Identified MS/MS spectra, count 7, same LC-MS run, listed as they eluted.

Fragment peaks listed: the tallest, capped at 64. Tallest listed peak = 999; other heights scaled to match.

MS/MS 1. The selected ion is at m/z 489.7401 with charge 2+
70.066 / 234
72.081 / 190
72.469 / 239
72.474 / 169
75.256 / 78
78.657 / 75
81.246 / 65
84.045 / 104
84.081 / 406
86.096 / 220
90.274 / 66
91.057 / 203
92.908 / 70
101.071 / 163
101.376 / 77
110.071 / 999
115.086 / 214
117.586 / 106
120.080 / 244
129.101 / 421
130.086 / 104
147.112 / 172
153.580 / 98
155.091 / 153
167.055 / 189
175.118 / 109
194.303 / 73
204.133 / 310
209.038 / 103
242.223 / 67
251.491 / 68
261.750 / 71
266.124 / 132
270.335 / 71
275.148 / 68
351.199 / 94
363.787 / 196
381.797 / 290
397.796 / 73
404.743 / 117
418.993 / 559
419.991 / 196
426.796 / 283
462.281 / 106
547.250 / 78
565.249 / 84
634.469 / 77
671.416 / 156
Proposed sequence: HQFSQFGK
Estimated confidence: 0.95
Competing matches: nothing close
Theoretical neutral mass: 977.4719 Da | Precursor mass error: -6.4 ppm | Residues whose order the peaks leave open: H1-Q2, F3-Q5
Explained peaks: 84.045 imm. Q-NH3; 84.081 imm. K-NH3; 101.071 imm. Q; 110.071 imm. H; 120.080 imm. F; 129.101 y1-H2O; 130.086 y1-NH3; 147.112 y1; 204.133 y2; 266.124 b2; 351.199 y3

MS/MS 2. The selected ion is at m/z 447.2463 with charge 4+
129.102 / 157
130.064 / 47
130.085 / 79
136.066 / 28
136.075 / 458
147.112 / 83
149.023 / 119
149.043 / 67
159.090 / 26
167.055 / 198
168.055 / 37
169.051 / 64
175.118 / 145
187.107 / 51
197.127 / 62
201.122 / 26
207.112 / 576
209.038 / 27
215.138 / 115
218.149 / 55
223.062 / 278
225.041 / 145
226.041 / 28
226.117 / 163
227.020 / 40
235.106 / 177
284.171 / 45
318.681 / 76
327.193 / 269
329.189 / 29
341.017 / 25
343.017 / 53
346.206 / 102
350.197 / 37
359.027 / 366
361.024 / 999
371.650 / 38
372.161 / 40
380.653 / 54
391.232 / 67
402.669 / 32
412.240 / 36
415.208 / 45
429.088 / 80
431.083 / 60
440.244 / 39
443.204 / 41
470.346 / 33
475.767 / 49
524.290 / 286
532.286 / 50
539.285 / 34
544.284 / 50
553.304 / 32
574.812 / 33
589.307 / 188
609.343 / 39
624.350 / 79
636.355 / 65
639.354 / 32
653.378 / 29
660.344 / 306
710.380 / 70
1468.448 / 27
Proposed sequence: ELAPQVTPANRPHTVR
Estimated confidence: 0.90
Competing matches: nothing close
Theoretical neutral mass: 1784.9646 Da | Precursor mass error: -4.7 ppm | Residues whose order the peaks leave open: E1-Q5, N10-R11, P12-V15
Explained peaks: 175.118 y1; 215.138 a2; 440.244 y7 2+; 475.767 y8 2+; 524.290 y9 2+; 539.285 b5; 574.812 y10 2+; 589.307 b11 2+; 609.343 y5; 624.350 y11 2+

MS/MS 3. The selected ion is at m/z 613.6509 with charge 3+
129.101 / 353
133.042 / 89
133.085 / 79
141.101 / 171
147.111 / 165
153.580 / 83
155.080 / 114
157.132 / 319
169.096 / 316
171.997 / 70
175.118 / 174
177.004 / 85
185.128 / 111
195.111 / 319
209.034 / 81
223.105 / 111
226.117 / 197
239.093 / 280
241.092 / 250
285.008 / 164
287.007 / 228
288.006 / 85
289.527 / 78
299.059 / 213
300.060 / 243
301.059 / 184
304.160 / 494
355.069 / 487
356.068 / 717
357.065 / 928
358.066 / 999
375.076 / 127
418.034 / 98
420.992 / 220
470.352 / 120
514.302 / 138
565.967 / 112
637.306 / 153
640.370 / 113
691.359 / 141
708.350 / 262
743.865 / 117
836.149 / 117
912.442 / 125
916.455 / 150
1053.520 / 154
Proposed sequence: AIPAAPGAHHTVLSPDER
Estimated confidence: 0.90
Competing matches: nothing close
Theoretical neutral mass: 1837.9435 Da | Precursor mass error: -6.9 ppm | Residues whose order the peaks leave open: A1-I2, P3-A4, P6-H9, T11-D16
Explained peaks: 157.132 a2; 175.118 y1; 185.128 b2; 304.160 y2; 708.350 y13 2+; 743.865 y14 2+; 916.455 y8; 1053.520 y9

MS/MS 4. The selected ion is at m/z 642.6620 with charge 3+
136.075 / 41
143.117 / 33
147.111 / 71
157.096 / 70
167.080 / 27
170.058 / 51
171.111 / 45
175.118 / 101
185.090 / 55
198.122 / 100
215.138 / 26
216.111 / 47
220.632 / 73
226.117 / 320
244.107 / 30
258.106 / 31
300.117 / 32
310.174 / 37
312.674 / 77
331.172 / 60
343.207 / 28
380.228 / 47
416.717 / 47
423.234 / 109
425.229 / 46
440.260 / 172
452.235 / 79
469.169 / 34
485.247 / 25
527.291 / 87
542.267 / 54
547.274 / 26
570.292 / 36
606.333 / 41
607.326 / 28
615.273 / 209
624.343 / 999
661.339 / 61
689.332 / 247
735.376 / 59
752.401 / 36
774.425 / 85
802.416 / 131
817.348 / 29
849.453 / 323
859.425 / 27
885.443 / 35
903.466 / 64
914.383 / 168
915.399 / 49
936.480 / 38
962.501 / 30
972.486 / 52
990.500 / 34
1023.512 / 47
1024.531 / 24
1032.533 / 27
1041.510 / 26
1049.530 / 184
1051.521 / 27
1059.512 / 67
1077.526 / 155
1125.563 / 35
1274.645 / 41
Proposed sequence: AREQGFITSSPQPSPPAR
Estimated confidence: 0.99
Competing matches: nothing close
Theoretical neutral mass: 1924.9755 Da | Precursor mass error: -5.9 ppm | Residues whose order the peaks leave open: A1-Q4, P16-A17
Explained peaks: 157.096 int(SP-CO); 167.080 int(SP-H2O); 175.118 y1; 185.090 int(SP); 198.122 int(PQ-CO); 215.138 int(IT); 220.632 y4 2+; 226.117 int(PQ); 258.106 int(EQ); 312.674 y6 2+; 343.207 y3; 416.717 y8-NH3 2+; 423.234 y4-NH3; 425.229 y8 2+; 440.260 y4; 452.235 b8 2+; 485.247 b4; 527.291 y5; 542.267 b5; 606.333 y6-H2O; 624.343 y6; 661.339 a6; 689.332 b6; 735.376 y7-NH3; 752.401 y7; 774.425 a7; 802.416 b7; 849.453 y8; 885.443 b8-H2O; 903.466 b8; 936.480 y9; 962.501 a9; 972.486 b9-H2O; 990.500 b9; 1023.512 y10; 1049.530 a10; 1059.512 b10-H2O; 1077.526 b10

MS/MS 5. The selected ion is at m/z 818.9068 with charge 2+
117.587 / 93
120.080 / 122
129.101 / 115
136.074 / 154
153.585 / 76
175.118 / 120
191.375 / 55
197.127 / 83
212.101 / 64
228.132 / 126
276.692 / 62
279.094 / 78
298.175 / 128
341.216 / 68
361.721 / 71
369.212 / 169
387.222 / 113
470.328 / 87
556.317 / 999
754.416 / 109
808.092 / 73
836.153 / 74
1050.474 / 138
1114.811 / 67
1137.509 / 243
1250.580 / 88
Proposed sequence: ITTAISSEYDPGGVAR
Estimated confidence: 0.90
Competing matches: nothing close
Theoretical neutral mass: 1635.8104 Da | Precursor mass error: -6.9 ppm | Residues whose order the peaks leave open: I1-A4, S7-D10, P11-A15
Explained peaks: 136.074 imm. Y; 175.118 y1; 197.127 b2-H2O; 212.101 int(PGG); 228.132 int(GVA); 279.094 int(YD); 298.175 b3-H2O; 369.212 b4-H2O; 387.222 b4; 556.317 y6; 1050.474 y10; 1137.509 y11; 1250.580 y12

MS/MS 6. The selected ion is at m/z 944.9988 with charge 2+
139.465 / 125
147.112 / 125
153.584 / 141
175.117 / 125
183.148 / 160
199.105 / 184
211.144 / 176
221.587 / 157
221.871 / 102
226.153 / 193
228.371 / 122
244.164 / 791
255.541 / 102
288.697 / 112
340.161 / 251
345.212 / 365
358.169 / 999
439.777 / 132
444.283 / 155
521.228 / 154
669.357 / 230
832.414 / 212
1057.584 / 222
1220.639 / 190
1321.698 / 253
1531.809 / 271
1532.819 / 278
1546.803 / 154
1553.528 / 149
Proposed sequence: GGKDPLTYIGNSEIVTPK
Estimated confidence: 0.90
Competing matches: nothing close
Theoretical neutral mass: 1887.9942 Da | Precursor mass error: -5.9 ppm | Residues whose order the peaks leave open: G1-D4, P5-L6, I9-I14
Explained peaks: 147.112 y1; 183.148 int(PL-CO); 199.105 int(TP); 211.144 int(PL); 226.153 y2-H2O; 244.164 y2; 340.161 b4-H2O; 345.212 y3; 358.169 b4; 444.283 y4; 669.357 b7; 832.414 b8; 1057.584 y10; 1220.639 y11; 1321.698 y12; 1531.809 y14; 1532.819 y14 iso1

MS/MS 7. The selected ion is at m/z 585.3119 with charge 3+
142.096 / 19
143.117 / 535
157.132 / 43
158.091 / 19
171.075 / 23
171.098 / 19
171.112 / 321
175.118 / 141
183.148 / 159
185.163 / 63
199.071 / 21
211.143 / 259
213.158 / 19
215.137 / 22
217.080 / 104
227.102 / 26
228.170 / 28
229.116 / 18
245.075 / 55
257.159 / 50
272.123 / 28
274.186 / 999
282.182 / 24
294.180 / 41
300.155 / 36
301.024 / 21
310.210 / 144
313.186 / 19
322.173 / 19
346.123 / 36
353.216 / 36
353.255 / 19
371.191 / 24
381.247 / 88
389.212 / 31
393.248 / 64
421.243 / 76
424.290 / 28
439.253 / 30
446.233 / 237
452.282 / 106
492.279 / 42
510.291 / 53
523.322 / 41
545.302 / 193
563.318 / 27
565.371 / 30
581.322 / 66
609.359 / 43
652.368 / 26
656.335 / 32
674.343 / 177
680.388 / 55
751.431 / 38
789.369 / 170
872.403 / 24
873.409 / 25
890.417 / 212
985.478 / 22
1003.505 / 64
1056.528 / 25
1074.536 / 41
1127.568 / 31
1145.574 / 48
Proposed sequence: AVEPLVAALTDEVGDVR
Estimated confidence: 0.99
Competing matches: nothing close
Theoretical neutral mass: 1752.9258 Da | Precursor mass error: -6.8 ppm | Residues whose order the peaks leave open: A1-V2, P4-L5
Explained peaks: 143.117 a2; 158.091 y1-NH3; 171.112 b2; 175.118 y1; 183.148 int(PL-CO); 185.163 int(LV-CO); 199.071 int(TD-H2O); 211.143 int(PL); 213.158 int(LV); 215.137 int(LT); 217.080 int(TD); 227.102 int(EP); 229.116 int(VE); 245.075 int(DE); 257.159 y2-NH3; 272.123 int(VGD); 274.186 y2; 300.155 b3; 310.210 int(PLV); 346.123 int(TDE); 371.191 int(VGDV); 381.247 int(PLVA); 389.212 y3; 439.253 int(VEPL); 446.233 y4; 452.282 int(PLVAA); 492.279 b5-H2O; 510.291 b5; 545.302 y5; 565.371 int(PLVAAL); 609.359 b6; 656.335 y6-H2O; 674.343 y6; 680.388 b7; 751.431 b8; 789.369 y7; 872.403 y8-H2O; 873.409 y8-H2O iso1; 890.417 y8; 1003.505 y9; 1056.528 y10-H2O; 1074.536 y10; 1127.568 y11-H2O; 1145.574 y11

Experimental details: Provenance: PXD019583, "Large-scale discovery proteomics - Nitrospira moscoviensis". Organism: Nitrospira moscoviensis. The sample: run type: fraction series; strain: M-1; genome: NZ_CP011801.1; material: cells; medium: NOB mineral salts medium with nitrite; setting: membrane bioreactor, steady state; extract: soluble protein fraction, high pH reversed-phase fractionated; fraction: high pH fraction 4. The proteins underwent trypsin digestion. Source instrument: Q Exactive.